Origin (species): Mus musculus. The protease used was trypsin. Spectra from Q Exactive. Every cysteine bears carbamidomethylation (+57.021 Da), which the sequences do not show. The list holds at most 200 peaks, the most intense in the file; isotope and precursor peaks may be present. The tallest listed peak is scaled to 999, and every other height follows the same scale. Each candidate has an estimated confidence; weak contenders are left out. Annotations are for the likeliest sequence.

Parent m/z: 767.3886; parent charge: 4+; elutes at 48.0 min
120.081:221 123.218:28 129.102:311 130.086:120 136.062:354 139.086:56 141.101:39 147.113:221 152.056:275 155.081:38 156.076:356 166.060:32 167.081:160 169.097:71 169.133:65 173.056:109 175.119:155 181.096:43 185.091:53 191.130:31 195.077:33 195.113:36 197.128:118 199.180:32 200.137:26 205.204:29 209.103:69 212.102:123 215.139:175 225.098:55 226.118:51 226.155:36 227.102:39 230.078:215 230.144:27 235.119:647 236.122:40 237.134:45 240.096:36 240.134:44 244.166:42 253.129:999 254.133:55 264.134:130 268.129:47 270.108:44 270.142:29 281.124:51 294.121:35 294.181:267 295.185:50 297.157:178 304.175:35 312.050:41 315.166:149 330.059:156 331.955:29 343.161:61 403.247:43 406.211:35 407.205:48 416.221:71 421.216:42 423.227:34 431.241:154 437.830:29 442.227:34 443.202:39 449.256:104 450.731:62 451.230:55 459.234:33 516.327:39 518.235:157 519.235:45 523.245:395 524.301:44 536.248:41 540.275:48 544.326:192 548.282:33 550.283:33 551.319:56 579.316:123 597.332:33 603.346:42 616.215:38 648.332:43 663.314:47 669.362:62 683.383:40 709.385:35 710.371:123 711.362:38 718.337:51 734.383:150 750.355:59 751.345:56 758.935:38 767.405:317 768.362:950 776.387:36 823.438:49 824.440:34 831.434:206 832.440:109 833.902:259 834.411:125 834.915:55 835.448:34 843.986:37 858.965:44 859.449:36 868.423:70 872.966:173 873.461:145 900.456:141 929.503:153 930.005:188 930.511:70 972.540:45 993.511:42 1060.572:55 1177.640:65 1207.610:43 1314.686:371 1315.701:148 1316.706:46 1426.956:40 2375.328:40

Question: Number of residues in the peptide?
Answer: It contains 30 residues.

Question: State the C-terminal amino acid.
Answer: H = histidine.

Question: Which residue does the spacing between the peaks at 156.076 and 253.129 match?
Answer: Gap 97.053: proline (P), residue mass 97.053.

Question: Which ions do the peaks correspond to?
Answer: {"156.076": "y1", "173.056": "b2", "230.078": "b3", "235.119": "y2-H2O", "236.122": "y2-H2O+i", "253.129": "y2", "254.133": "y2+i", "294.181": "internal PVP", "295.185": "internal PVP+i", "315.166": "a4", "343.161": "b4", "416.221": "y8(2+)", "431.241": "y4-H2O", "442.227": "b5", "449.256": "y4", "450.731": "y9-H3PO4(2+)", "451.230": "y9-H3PO4(2+)+i", "544.326": "internal PPHVI", "579.316": "internal PPSTPV", "734.383": "y7", "823.438": "b17(2+)", "831.434": "y8", "832.440": "y8+i", "868.423": "y16-NH3(2+)", "872.966": "b18(2+)", "873.461": "b18(2+)+i", "900.456": "y9-H3PO4", "929.503": "b19(2+)", "930.005": "b19(2+)+i", "930.511": "b19(2+)+2i", "1177.640": "b13", "1314.686": "b14"}

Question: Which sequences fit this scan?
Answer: {"GDGLVAPRPGSVAHPPHVIPNS[+79.9663]PPSTPVPH": 0.99}

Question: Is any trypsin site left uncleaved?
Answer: No, none.